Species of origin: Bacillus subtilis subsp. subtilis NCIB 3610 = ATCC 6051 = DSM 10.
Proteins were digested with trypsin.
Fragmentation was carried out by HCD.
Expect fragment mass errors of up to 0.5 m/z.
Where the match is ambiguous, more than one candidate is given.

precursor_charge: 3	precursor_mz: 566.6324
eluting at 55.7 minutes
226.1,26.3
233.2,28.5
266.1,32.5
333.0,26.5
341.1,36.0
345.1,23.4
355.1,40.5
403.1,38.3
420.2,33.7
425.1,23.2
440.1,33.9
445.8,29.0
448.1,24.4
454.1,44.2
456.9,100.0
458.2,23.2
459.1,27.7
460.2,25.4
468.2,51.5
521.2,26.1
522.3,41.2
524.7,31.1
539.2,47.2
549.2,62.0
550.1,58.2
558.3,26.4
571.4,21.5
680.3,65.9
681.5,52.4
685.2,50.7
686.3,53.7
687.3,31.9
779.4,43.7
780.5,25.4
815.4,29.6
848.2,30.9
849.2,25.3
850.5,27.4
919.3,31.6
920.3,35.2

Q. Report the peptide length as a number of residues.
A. It contains 15 residues.

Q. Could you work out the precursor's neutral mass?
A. From (m/z − 1.00728) × 3 we get 1696.875 Da.

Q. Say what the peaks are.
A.
- 333.0: y3
- 420.2: y4
- 680.3: y6
- 779.4: y7
- 850.5: y8
- 686.3: y12^2
- 425.1: b4
- 522.3: b5
- 685.2: b6
- 848.2: b7
- 919.3: b8
- 780.5: y7+i

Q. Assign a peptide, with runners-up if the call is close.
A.
1. TPEPPYYAVIFSSVK [0.99]

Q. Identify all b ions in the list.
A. b4, b5, b6, b7 and b8.

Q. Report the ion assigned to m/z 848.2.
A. For m/z 848.2, the assignment is b7: the first 7 residues (TPEPPYY), charge 1+.

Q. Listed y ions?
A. y3, y4, y6, y7, y8 and y12.

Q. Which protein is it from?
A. Uncharacterized protein YqjZ (yqjZ, P54563), residues 8 to 22.